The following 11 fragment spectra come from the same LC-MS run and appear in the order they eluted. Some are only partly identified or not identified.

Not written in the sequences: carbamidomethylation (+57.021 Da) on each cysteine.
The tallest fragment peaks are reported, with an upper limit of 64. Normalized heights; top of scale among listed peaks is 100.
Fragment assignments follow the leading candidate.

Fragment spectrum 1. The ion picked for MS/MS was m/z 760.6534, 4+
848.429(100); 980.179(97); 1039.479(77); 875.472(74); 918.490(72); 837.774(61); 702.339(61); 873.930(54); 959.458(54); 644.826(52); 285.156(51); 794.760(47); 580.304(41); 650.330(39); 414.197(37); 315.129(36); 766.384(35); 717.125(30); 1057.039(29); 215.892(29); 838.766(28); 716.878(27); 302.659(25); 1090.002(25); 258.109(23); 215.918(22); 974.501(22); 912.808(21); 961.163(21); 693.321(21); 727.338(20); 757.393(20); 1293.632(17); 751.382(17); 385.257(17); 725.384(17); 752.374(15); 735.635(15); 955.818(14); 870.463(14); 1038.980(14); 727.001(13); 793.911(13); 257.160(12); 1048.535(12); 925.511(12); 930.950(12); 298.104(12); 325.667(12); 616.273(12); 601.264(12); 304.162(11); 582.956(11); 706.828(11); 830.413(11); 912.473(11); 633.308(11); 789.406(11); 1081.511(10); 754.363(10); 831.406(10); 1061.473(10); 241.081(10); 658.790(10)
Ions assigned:
385.26 y3
580.30 y10++
644.83 y11++
702.34 y12++
766.38 y13++
830.41 y14++
873.93 y15++
582.96 y15+++
1057.04 y19++
794.76 y21+++
837.77 y22+++
918.49 y24+++
961.16 y25+++
980.18 y26+++
285.16 b3
414.20 b4
925.51 b8
875.47 b16++
870.46 y7-NH3
1048.54 y19-NH3++
752.37 b7-NH3
974.50 b18-H2O++
257.16 a3
258.11 int(QE)
315.13 int(GQE)
Best match: VGQEIEIRPGLVSQKDESGQVSCRPIR at M+2 (0.99)
Bonds covered: 14 of 26

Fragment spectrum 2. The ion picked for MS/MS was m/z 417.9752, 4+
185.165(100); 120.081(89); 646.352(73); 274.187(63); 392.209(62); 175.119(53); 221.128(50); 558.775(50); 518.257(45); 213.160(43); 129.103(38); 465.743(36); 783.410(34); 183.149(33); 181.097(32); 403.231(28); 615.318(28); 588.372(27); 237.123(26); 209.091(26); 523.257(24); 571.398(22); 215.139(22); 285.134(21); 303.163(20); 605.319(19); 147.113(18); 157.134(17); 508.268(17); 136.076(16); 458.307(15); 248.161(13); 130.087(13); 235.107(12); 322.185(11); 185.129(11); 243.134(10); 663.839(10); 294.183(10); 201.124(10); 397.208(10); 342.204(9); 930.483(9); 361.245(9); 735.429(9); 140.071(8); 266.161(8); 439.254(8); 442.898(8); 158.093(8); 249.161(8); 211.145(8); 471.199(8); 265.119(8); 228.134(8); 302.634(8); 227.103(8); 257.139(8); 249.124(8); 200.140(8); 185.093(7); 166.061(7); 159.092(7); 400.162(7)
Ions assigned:
175.12 y1
274.19 y2
403.23 y3
518.26 y4
646.35 y5
783.41 y6
392.21 y6++
930.48 y7
465.74 y7++
523.26 y8++
558.78 y9++
615.32 y10++
663.84 y11++
442.90 y11+++
213.16 b2
342.20 b3
439.25 b4
158.09 y1-NH3
185.17 a2
157.13 int(LA-CO)
183.15 int(PL-CO)
185.13 int(LA)
209.09 int(EP-H2O)
211.15 int(PL)
215.14 int(IE-CO)
227.10 int(EP)
243.13 int(IE)
257.14 int(FH-CO)
266.16 int(HK)
285.13 int(FH)
397.21 int(PLAD)
400.16 int(DFH)
471.20 int(ADFH)
120.08 imm F
Best match: VIEPLADFHKDEVR at M+1 (0.99)
Bonds covered: 12 of 13

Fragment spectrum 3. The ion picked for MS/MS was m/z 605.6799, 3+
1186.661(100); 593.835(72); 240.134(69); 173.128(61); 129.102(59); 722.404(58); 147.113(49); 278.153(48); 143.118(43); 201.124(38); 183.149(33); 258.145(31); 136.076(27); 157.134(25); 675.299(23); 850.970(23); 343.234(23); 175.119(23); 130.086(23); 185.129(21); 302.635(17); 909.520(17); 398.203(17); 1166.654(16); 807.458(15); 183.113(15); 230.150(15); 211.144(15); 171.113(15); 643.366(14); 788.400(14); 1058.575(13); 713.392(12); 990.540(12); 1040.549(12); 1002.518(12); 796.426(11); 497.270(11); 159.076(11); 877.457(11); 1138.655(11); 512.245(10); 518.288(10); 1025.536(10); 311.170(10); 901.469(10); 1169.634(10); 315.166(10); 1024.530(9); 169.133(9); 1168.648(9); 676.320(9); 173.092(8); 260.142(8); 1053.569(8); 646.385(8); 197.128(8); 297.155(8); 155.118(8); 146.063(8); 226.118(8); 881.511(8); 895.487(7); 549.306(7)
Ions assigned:
147.11 y1
278.15 y2
549.31 y5
990.54 y9
1186.66 y11
593.84 y11++
643.37 y12++
722.40 y14++
807.46 y16++
850.97 y17++
201.12 b2
258.15 b3
881.51 b10
129.10 y1-H2O
130.09 y1-NH3
260.14 y2-H2O
1168.65 y11-H2O
1169.63 y11-NH3
713.39 y14-H2O++
183.11 b2-H2O
240.13 b3-H2O
173.13 a2
230.15 a3
143.12 int(GI-CO)
159.08 int(GT)
169.13 int(VP-CO)
171.11 int(GI)
197.13 int(VP)
315.17 int(SGIG)
Best match: ISGIGTVPVGRVETGIMK at M+1 (0.99)
Bonds covered: 11 of 17

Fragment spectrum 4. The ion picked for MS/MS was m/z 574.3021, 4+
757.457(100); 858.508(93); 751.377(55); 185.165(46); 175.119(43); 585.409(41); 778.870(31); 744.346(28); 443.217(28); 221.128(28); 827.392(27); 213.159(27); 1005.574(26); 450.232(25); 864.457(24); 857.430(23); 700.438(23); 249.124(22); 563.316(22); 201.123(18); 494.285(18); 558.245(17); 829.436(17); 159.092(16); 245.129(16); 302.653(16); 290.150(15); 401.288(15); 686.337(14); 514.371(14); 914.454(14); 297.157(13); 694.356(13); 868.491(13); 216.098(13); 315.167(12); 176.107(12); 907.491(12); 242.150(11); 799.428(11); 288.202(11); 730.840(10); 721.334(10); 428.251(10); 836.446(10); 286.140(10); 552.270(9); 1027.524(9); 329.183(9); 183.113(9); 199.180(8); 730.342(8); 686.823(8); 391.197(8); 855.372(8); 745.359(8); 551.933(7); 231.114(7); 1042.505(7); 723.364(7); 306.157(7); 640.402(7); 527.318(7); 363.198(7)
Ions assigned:
175.12 y1
306.16 y2
443.22 y3
558.25 y4
686.34 y5
799.43 y6
914.45 y7
1042.51 y8
686.82 y11++
730.34 y12++
778.87 y13++
827.39 y14++
551.93 y14+++
694.36 y18+++
213.16 b2
527.32 b5
640.40 b6
721.33 y12-H2O++
185.17 a2
297.16 int(VTN-H2O)
315.17 int(VTN)
329.18 int(TNL)
428.25 int(IVTN)
159.09 imm W
552.27 y14+++ isotope
730.84 y12++ isotope
Best match: VIVTNLPPSGSWQDLKDHMR at M+1 (0.99)
Bonds covered: 14 of 19

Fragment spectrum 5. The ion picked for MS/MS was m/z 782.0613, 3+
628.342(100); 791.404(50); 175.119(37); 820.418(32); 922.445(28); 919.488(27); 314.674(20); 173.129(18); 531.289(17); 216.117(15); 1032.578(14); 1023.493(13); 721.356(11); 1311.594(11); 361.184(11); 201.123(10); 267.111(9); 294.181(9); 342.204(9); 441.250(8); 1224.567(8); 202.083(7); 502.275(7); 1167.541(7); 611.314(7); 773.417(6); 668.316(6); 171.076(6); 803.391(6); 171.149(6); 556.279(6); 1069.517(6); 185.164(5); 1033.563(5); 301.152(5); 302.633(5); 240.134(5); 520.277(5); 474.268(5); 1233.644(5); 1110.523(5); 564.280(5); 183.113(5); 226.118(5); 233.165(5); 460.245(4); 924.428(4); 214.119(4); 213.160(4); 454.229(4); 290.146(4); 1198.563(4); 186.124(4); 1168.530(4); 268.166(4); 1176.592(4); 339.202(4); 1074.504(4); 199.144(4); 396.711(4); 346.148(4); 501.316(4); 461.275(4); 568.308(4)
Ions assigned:
175.12 y1
290.15 y2
361.18 y3
474.27 y4
531.29 y5
628.34 y6
314.67 y6++
791.40 y7
922.45 y8
1023.49 y9
1110.52 y10
1167.54 y11
1224.57 y12
1311.59 y13
520.28 b4
721.36 b6
820.42 b7
919.49 b8
460.25 b8++
1032.58 b9
1233.64 b12
611.31 y6-NH3
226.12 b2-H2O
339.20 b3-H2O
803.39 b7-NH3
171.15 int(VV-CO)
173.13 int(LS-CO)
183.11 int(LS-H2O)
185.16 int(VL-CO)
186.12 int(NV-CO)
199.14 int(VV)
201.12 int(LS)
202.08 int(SN)
213.16 int(VL)
214.12 int(NV)
268.17 int(PGI)
301.15 int(SNV)
454.23 int(PGIAD)
Best match: KDLYSNVVLSGGSTMYPGIADR at M+1 (0.99)
Bonds covered: 17 of 21

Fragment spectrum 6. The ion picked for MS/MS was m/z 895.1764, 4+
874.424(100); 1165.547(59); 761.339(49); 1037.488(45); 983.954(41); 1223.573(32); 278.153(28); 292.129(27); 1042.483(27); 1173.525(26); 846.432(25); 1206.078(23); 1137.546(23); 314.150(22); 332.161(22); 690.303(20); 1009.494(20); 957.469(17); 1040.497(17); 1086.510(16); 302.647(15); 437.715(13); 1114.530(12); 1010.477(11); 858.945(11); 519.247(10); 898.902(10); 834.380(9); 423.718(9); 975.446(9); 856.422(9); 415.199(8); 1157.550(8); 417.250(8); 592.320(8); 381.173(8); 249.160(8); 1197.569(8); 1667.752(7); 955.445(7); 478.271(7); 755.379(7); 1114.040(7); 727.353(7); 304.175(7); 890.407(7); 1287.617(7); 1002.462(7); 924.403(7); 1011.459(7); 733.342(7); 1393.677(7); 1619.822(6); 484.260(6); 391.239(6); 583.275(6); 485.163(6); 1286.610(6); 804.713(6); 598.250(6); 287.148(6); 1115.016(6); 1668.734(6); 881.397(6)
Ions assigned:
278.15 y2
391.24 y3
478.27 y4
755.38 y6
856.42 y7
957.47 y8
1086.51 y9
1223.57 y10
1393.68 y12
1667.75 y14
834.38 y14++
898.90 y15++
955.45 y16++
983.95 y17++
1040.50 y18++
1114.04 y19++
1157.55 y20++
1206.08 y21++
304.18 b2
690.30 b5
761.34 b6
381.17 b6++
874.42 b7
437.72 b7++
1037.49 b8
519.25 b8++
1165.55 b9
583.28 b9++
975.45 y17-NH3++
1197.57 y21-NH3++
287.15 b2-NH3
733.34 a6
846.43 a7
1009.49 a8
1137.55 a9
292.13 int(YQ)
314.15 int(PSF-H2O)
332.16 int(PSF)
Best match: FRCPEALYQPSFLGLECNGIHETTYNSIMK at M+2 (0.99)
Bonds covered: 22 of 29

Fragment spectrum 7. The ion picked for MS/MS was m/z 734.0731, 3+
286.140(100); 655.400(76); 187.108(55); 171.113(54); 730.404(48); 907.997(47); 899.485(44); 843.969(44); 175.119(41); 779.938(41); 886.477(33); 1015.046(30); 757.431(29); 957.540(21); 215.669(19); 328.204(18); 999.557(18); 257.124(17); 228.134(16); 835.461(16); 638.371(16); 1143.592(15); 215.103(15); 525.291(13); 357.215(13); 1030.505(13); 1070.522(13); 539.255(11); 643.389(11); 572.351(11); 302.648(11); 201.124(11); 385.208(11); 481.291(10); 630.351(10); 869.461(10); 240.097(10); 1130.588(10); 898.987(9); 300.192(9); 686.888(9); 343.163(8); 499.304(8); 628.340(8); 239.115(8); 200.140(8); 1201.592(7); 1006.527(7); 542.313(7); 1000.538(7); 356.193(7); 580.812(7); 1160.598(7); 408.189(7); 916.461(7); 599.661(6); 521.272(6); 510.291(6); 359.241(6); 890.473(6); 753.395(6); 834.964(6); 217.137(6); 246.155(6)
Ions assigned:
175.12 y1
542.31 y4
655.40 y5
328.20 y5++
580.81 y9++
630.35 y10++
686.89 y11++
730.40 y12++
779.94 y13++
843.97 y14++
908.00 y15++
957.54 y16++
1015.05 y17++
171.11 b2
286.14 b3
385.21 b4
525.29 y4-NH3
638.37 y5-NH3
753.40 y6-NH3
916.46 y7-NH3
1030.51 y8-NH3
1143.59 y9-NH3
834.96 y14-H2O++
835.46 y14-NH3++
898.99 y15-H2O++
899.49 y15-NH3++
1006.53 y17-NH3++
357.22 a4
187.11 int(VS)
200.14 int(VQ-CO)
201.12 int(SL)
215.10 int(DV)
228.13 int(VQ)
257.12 int(QQ)
300.19 int(VSL)
343.16 int(DVQ)
356.19 int(VQQ)
481.29 int(LPNR)
Best match: GIDVQQVSLVLNYDLPNRR at M+1 (0.90)
Bonds covered: 12 of 18

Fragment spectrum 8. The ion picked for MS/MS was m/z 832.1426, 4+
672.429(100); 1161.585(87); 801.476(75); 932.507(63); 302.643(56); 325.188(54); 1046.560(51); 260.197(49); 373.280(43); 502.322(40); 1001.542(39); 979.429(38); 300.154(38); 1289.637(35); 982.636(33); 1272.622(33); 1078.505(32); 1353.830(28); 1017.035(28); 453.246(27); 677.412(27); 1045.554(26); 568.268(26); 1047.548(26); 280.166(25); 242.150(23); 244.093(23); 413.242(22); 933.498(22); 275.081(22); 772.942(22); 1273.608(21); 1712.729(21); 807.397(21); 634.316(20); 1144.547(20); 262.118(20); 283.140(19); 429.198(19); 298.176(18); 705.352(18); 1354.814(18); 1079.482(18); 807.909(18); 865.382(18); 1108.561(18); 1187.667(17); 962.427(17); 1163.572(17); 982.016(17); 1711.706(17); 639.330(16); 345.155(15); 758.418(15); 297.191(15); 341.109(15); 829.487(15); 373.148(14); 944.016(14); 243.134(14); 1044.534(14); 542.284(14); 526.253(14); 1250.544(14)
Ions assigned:
260.20 y2
373.28 y3
502.32 y4
672.43 y6
801.48 y7
932.51 y8
1046.56 y9
1161.59 y10
1289.64 y11
634.32 b6
705.35 b7
865.38 b8
979.43 b9
1078.51 b10
568.27 b11++
1250.54 b12
1711.71 b17
1144.55 y10-NH3
1272.62 y11-NH3
242.15 int(IQ)
243.13 int(LE)
244.09 int(QD)
262.12 int(GGF)
275.08 int(CN)
283.14 int(APN)
300.15 int(LDA)
325.19 int(PNI)
429.20 int(EGLE)
453.25 int(PNIQ)
Best match: GKYGLDACNVGDEGGFAPNIQDNMEGLELLK at M+1 (0.55) / GKYGLDACNVGDEGGFAPN[Deamidated]IQDNMEGLELLK (0.45)
Either deamidation, or the instrument picked a heavier isotope.

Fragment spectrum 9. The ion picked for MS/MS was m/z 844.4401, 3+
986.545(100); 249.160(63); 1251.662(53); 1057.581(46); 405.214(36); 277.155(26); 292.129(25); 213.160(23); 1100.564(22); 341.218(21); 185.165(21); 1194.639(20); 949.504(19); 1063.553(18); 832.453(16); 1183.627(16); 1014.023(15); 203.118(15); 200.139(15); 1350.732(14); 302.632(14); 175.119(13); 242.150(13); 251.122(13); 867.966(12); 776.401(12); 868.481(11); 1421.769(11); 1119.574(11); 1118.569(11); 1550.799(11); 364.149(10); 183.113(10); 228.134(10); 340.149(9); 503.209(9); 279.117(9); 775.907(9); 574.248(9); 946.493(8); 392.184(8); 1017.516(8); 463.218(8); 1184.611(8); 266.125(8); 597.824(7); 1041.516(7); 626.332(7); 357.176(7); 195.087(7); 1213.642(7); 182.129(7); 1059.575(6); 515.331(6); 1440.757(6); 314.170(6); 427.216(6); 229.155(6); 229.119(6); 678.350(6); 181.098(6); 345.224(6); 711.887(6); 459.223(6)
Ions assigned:
175.12 y1
345.22 y3
515.33 y5
986.55 y9
1057.58 y10
1194.64 y11
597.82 y11++
1251.66 y12
626.33 y12++
1350.73 y13
1421.77 y14
1550.80 y15
775.91 y15++
832.45 y16++
867.97 y17++
949.50 y18++
1014.02 y19++
1063.55 y20++
277.16 b2
405.21 b3
249.16 a2
185.17 int(IV-CO)
195.09 int(GH)
200.14 int(QV-CO)
213.16 int(IV)
228.13 int(QV)
229.12 int(VE)
266.13 int(GHA)
292.13 int(YQ)
314.17 int(AIE)
341.22 int(GIVA)
357.18 int(QVE)
364.15 int(EYA)
392.18 int(VEY)
463.22 int(VEYA)
Best match: LYQVEYAIEAVGHAPTCLGIVAR at M+1 (0.99)
Bonds covered: 16 of 22

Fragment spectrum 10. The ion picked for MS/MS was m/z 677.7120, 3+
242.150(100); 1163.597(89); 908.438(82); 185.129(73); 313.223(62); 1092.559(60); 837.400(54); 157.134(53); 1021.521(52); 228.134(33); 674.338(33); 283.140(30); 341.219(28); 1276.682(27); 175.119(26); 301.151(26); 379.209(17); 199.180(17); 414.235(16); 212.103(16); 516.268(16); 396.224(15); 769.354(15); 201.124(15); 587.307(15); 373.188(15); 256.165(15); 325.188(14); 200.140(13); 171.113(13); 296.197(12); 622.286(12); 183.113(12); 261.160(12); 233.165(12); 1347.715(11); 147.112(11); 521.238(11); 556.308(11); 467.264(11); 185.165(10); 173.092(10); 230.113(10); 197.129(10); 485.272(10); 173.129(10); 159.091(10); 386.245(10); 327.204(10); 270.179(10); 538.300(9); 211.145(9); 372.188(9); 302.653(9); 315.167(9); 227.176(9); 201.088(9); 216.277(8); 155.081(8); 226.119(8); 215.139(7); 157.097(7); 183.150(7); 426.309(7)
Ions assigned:
175.12 y1
379.21 y3
516.27 y4
587.31 y5
674.34 y6
837.40 y7
908.44 y8
1021.52 y9
1092.56 y10
1163.60 y11
1276.68 y12
1347.72 y13
185.13 b2
242.15 b3
341.22 b4
157.13 a2
313.22 a4
155.08 int(AT-H2O)
157.10 int(GV)
171.11 int(LG)
173.09 int(AT)
212.10 int(GAT-H2O)
228.13 int(AGV)
230.11 int(GAT)
256.17 int(AIA)
270.18 int(GVL)
301.15 int(GATA)
327.20 int(GVLG)
Best match: LAGVLGATAIAALAYSAHGFR at M+1 (0.99)
Bonds covered: 15 of 20

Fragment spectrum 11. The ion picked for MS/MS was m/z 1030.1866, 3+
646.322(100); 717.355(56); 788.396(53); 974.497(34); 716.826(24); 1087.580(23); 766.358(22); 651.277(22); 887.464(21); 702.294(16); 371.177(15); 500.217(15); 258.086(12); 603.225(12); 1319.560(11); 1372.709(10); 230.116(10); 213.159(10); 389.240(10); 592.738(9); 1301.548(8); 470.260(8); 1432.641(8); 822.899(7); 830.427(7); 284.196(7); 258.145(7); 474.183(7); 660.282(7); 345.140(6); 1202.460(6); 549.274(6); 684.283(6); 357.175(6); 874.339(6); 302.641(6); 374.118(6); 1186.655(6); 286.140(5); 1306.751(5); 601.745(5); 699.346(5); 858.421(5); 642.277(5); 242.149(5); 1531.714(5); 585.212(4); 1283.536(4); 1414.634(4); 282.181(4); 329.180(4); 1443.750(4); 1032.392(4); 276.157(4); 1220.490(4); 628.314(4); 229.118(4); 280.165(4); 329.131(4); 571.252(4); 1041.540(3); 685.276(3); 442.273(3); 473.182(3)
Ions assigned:
276.16 y2
389.24 y3
549.27 y4
646.32 y5
717.36 y6
788.40 y7
887.46 y8
974.50 y9
1087.58 y10
1186.66 y11
1372.71 y13
1443.75 y14
230.12 b2
345.14 b3
474.18 b4
603.23 b5
702.29 b6
874.34 b8
1220.49 b12
1319.56 b13
1432.64 b14
1531.71 b15
258.15 y2-H2O
628.31 y5-H2O
699.35 y6-H2O
585.21 b5-H2O
684.28 b6-H2O
1301.55 b13-H2O
1414.63 b14-H2O
213.16 int(VI)
229.12 int(EV)
242.15 int(LAG)
284.20 int(VLA)
286.14 int(EVG)
329.18 int(SVAA)
357.18 int(AGEV)
371.18 int(PCL)
374.12 int(DEE)
500.22 int(PCLE)
Best match: TQDEEVGDGTTSVIVLAGEVLSVAAPCLEK at M+1 (0.99)
Bonds covered: 22 of 29

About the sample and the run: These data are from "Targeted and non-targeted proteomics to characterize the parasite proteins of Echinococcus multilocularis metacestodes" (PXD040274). Species of origin: Echinococcus multilocularis. Conditions of this sample: material: metacestode vesicle tissue; method: nanoLC C18, Q Exactive, data-dependent label-free. The proteins were cleaved with trypsin. Dissociation method: HCD.